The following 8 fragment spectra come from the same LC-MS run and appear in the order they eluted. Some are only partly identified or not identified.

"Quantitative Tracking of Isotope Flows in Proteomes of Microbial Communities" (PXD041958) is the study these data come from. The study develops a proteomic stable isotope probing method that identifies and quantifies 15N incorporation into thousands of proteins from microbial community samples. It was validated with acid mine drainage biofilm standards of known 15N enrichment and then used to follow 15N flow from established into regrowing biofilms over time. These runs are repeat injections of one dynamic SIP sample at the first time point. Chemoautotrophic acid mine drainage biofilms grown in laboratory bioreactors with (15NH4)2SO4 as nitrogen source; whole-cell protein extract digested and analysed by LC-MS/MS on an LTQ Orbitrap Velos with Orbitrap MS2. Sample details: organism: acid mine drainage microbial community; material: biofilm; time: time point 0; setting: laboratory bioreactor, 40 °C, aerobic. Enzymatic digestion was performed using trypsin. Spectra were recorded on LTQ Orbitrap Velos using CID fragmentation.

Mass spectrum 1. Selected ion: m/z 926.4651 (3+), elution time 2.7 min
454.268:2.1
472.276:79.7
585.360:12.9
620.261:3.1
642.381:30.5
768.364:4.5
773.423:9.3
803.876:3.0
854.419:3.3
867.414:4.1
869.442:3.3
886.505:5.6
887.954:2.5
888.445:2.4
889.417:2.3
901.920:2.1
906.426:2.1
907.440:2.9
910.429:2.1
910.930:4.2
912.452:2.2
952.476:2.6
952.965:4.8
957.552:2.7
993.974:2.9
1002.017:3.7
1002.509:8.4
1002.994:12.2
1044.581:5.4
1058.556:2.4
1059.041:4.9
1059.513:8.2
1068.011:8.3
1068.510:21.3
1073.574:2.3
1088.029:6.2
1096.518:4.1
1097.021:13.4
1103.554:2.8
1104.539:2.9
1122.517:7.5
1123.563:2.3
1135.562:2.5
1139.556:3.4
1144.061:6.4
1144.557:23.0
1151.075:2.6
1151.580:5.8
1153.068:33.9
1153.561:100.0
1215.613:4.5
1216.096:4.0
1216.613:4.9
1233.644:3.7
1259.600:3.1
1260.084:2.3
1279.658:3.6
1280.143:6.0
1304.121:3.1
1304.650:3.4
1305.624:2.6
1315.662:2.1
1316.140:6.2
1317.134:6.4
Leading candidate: EKADTDLATN(deam)MAMVGAISAIMGIPDLK
Assignment confidence: 40%
Fragment matches:
- 472.276: y4
- 585.360: y5 +I
- 642.381: y6 +G
- 773.423: y7 +M
- 886.505: y8 +I
- 957.552: y9 +A
- 1044.581: y10 +S
- 867.414: b17(2+)
- 910.930: b18(2+) +S
- 1002.994: b20(2+) +AI
- 1068.510: b21(2+) +M
- 1097.021: b22(2+) +G
- 1153.561: b23(2+) +I
- 1259.600: b25(2+) +PD
- 1316.140: b26(2+) +L
- 454.268: y4-H2O
- 1216.096: y24-H2O(2+)
- 1216.613: y24-NH3(2+)
- 1315.662: y26-H2O(2+)
- 901.920: b18-H2O(2+)
- 993.974: b20-H2O(2+)
- 1059.513: b21-H2O(2+)
- 1088.029: b22-H2O(2+)
- 1144.557: b23-H2O(2+)

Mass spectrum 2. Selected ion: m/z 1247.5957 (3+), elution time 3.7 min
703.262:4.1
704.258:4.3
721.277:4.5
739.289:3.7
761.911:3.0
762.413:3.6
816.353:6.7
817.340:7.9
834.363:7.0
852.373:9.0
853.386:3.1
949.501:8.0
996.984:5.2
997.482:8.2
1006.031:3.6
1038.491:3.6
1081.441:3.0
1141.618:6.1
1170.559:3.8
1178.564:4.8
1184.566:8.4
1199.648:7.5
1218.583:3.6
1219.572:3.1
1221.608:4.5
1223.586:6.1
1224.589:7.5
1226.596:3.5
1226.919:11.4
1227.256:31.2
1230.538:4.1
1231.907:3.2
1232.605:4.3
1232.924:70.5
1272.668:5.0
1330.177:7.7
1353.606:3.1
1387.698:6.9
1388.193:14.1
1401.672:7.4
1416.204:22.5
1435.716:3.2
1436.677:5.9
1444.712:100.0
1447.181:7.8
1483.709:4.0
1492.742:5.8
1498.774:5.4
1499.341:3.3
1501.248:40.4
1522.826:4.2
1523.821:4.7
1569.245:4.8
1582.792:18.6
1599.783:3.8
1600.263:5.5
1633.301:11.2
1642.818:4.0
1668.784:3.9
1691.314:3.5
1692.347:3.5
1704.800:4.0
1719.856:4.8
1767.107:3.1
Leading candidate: STNGDTYLGGDDFDSALIDFIASSYLQEAGIDLKK isolated at M+1
Assignment confidence: 90%
Fragment matches:
- 1522.826: y14
- 761.911: y14(2+)
- 949.501: y17(2+) +DFI
- 1006.031: y18(2+) +I
- 1141.618: y21(2+) +SAL
- 1272.668: y23(2+) +FD
- 1330.177: y24(2+) +D
- 1387.698: y25(2+) +D
- 1416.204: y26(2+) +G
- 1444.712: y27(2+) +G
- 1501.248: y28(2+) +L
- 1582.792: y29(2+) +Y
- 1633.301: y30(2+) +T
- 1184.566: y33(3+) +NGD
- 739.289: b7
- 852.373: b8 +L
- 1081.441: b11 +GGD
- 1435.716: y27-H2O(2+)
- 1492.742: y28-NH3(2+)
- 721.277: b7-H2O
- 834.363: b8-H2O
- 762.413: y14(2+) iso1
- 1388.193: y25(2+) iso1
- 1523.821: y14 iso1

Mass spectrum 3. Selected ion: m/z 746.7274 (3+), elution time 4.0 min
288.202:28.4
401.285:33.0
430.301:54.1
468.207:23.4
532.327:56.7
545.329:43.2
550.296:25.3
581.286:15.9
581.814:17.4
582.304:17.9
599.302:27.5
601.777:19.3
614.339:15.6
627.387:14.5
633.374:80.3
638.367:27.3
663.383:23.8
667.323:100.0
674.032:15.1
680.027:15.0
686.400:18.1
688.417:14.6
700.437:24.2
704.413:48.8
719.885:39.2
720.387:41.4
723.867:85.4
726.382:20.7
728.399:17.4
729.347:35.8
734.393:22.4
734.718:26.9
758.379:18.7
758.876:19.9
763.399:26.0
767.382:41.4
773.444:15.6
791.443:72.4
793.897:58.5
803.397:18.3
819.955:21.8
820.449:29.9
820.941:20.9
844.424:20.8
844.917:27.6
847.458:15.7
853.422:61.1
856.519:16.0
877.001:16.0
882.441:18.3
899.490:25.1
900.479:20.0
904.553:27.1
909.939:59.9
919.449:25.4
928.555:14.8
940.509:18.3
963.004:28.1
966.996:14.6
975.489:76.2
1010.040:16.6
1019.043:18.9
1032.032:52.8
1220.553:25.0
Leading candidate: YAGMDVANPTSLILSATMLLR isolated at M+1
Assignment confidence: 90%
Fragment matches:
- 288.202: y2 +LR
- 401.285: y3 +L
- 532.327: y4 +M
- 633.374: y5 +T
- 704.413: y6 +A
- 791.443: y7 +S
- 1220.553: b12
- 686.400: y6-H2O
- 773.444: y7-H2O
- 899.490: y17-NH3(2+)

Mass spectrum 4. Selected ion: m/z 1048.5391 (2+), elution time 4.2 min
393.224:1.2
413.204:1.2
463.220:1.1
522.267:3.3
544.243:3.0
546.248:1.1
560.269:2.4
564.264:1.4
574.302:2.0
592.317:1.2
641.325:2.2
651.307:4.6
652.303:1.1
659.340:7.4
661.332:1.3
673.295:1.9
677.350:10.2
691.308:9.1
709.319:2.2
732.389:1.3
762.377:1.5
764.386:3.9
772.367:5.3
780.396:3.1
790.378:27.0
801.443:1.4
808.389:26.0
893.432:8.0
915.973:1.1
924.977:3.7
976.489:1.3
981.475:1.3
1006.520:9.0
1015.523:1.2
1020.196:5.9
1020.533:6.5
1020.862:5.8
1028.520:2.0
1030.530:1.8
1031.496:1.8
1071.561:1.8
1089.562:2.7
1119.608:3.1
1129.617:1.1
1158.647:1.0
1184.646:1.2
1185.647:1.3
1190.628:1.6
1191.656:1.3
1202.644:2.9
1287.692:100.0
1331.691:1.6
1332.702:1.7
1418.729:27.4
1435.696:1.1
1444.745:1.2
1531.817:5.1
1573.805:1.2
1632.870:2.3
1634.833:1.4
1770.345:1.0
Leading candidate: FVSETLMPALLELEEAFR isolated at M+1
Assignment confidence: 99%
Fragment matches:
- 393.224: y3 +AFR
- 522.267: y4 +E
- 651.307: y5 +E
- 764.386: y6 +L
- 893.432: y7 +E
- 1006.520: y8 +L
- 1119.608: y9 +L
- 1190.628: y10 +A
- 1287.692: y11 +P
- 1418.729: y12 +M
- 1531.817: y13 +L
- 1632.870: y14 +T
- 924.977: y16(2+) +SE
- 463.220: b4
- 564.264: b5 +T
- 677.350: b6 +L
- 808.389: b7 +M
- 976.489: b9 +PA
- 1089.562: b10 +L
- 1202.644: b11 +L
- 1331.691: b12 +E
- 1573.805: b14 +LE
- 915.973: y16-H2O(2+)
- 546.248: b5-H2O
- 659.340: b6-H2O
- 790.378: b7-H2O
- 1071.561: b10-H2O
- 1184.646: b11-H2O
- 780.396: a7
- 1185.647: b11-H2O iso1
- 1332.702: b12 iso1

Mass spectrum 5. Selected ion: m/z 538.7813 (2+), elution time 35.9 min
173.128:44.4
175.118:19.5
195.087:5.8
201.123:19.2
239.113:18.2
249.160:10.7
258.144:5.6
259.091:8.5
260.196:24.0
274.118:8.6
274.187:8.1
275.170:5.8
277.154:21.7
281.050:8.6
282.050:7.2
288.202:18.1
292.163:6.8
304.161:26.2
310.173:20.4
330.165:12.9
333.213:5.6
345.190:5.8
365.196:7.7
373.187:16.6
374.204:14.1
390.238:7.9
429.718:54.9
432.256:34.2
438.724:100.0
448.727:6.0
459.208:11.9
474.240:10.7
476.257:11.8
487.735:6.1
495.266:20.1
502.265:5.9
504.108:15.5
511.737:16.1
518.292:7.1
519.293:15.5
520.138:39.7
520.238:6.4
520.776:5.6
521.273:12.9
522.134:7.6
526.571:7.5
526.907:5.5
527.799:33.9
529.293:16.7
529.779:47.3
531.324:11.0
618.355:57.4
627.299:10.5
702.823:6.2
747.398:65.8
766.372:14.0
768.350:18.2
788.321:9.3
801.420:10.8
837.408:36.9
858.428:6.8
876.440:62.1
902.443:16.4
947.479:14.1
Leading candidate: SLEQ(deam)SVKER
Assignment confidence: 99%
Fragment matches:
- 175.118: y1 +R
- 304.161: y2 +E
- 432.256: y3 +K
- 531.324: y4 +V
- 618.355: y5 +S
- 747.398: y6 +Q(deam)
- 374.204: y6(2+)
- 876.440: y7 +E
- 438.724: y7(2+)
- 495.266: y8(2+) +L
- 201.123: b2 +SL
- 330.165: b3 +E
- 459.208: b4 +Q(deam)
- 902.443: b8
- 365.196: y6-H2O(2+)
- 858.428: y7-H2O
- 429.718: y7-H2O(2+)
- 627.299: b6-H2O
- 173.128: a2
- 529.779: prec-H2O(2+)
- 258.144: KE internal
- 259.091: EQ(deam) internal

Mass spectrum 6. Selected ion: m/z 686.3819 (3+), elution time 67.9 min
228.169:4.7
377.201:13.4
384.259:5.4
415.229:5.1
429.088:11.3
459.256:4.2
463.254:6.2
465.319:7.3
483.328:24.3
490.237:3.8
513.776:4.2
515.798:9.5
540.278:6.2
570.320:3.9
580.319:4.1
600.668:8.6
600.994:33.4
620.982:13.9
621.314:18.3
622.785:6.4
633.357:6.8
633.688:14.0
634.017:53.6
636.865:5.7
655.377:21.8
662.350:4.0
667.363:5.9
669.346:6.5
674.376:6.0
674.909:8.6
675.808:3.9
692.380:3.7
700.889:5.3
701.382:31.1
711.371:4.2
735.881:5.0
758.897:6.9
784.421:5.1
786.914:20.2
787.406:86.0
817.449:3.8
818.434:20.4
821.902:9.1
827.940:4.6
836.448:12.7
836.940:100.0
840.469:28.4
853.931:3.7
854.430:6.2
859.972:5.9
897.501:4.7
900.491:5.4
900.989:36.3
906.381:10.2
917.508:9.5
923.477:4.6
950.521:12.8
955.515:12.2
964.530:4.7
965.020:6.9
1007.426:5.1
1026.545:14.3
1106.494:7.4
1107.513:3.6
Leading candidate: GVVKVGDEIEIVGIRDTQ(deam)K isolated at M+1
Assignment confidence: 90%
Fragment matches:
- 377.201: y3 +TQ(deam)K
- 818.434: y7
- 917.508: y8 +V
- 459.256: y8(2+)
- 515.798: y9(2+) +I
- 580.319: y10(2+) +E
- 636.865: y11(2+) +I
- 701.382: y12(2+) +E
- 758.897: y13(2+) +D
- 787.406: y14(2+) +G
- 836.940: y15(2+) +V
- 900.989: y16(2+) +K
- 600.994: y16(3+)
- 950.521: y17(2+) +V
- 634.017: y17(3+)
- 384.259: b4
- 483.328: b5 +V
- 655.377: b7 +GD
- 784.421: b8 +E
- 897.501: b9 +I
- 1026.545: b10 +E
- 513.776: b10(2+)
- 570.320: b11(2+) +I
- 840.469: b16(2+)
- 955.515: b18(2+) +TQ(deam)
- 692.380: y12-H2O(2+)
- 827.940: y15-H2O(2+)
- 465.319: b5-H2O
- 228.169: a3

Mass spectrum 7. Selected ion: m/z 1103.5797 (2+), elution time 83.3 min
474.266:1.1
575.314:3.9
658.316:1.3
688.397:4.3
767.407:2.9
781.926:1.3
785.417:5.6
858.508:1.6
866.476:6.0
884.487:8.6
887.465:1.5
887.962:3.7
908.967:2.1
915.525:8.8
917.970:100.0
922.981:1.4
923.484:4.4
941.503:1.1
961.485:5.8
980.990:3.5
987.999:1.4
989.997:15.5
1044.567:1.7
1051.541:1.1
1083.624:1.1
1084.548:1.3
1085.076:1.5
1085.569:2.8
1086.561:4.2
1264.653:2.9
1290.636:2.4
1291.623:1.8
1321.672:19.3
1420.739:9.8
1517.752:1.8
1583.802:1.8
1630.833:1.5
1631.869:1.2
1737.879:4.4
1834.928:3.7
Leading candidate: LIGSPPGYVGYGEGGLLTEAVR isolated at M+1
Assignment confidence: 99%
Fragment matches:
- 474.266: y4
- 575.314: y5 +T
- 688.397: y6 +L
- 858.508: y8 +GL
- 915.525: y9 +G
- 1044.567: y10 +E
- 1264.653: y12 +YG
- 1321.672: y13 +G
- 1420.739: y14 +V
- 1583.802: y15 +Y
- 1737.879: y17 +PG
- 1834.928: y18 +P
- 917.970: y18(2+)
- 961.485: y19(2+) +S
- 989.997: y20(2+) +G
- 785.417: b8
- 884.487: b9 +V
- 941.503: b10 +G
- 1290.636: b13 +YGE
- 1517.752: b16 +GGL
- 1630.833: b17 +L
- 908.967: y18-H2O(2+)
- 980.990: y20-H2O(2+)
- 767.407: b8-H2O
- 866.476: b9-H2O
- 1086.561: b11-H2O

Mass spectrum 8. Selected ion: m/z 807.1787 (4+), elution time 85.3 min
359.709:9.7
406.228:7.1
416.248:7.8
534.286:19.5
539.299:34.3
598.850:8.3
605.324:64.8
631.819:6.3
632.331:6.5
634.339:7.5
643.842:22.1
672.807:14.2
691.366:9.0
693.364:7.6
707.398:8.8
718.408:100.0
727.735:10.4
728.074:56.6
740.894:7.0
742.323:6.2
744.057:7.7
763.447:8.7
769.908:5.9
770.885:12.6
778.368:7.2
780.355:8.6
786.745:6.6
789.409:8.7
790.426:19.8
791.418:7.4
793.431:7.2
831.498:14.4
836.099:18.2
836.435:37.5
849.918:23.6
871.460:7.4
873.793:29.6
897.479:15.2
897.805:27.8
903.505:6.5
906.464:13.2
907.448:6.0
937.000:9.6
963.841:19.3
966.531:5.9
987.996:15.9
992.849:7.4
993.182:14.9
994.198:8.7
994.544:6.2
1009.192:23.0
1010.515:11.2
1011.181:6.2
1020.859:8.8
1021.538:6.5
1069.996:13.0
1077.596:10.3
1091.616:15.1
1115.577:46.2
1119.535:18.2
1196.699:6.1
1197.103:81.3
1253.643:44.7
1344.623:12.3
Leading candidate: VVENGIAKPEIVYLSAMDGDKYIIAQASTK isolated at M+2
Assignment confidence: 90%
Fragment matches:
- 406.228: y4
- 534.286: y5 +Q
- 605.324: y6 +A
- 718.408: y7 +I
- 359.709: y7(2+)
- 831.498: y8 +I
- 416.248: y8(2+)
- 994.544: y9 +Y
- 770.885: y14(2+)
- 849.918: y16(2+) +SA
- 906.464: y17(2+) +L
- 987.996: y18(2+) +Y
- 871.460: y24(3+)
- 1009.192: y28(3+)
- 1115.577: b21(2+)
- 744.057: b21(3+)
- 1197.103: b22(2+) +Y
- 1253.643: b23(2+) +I
- 836.099: b23(3+)
- 873.793: b24(3+) +I
- 897.479: b25(3+) +A
- 963.841: b27(3+) +QA
- 992.849: b28(3+) +S
- 836.435: b23(3+) iso1
- 993.182: b28(3+) iso1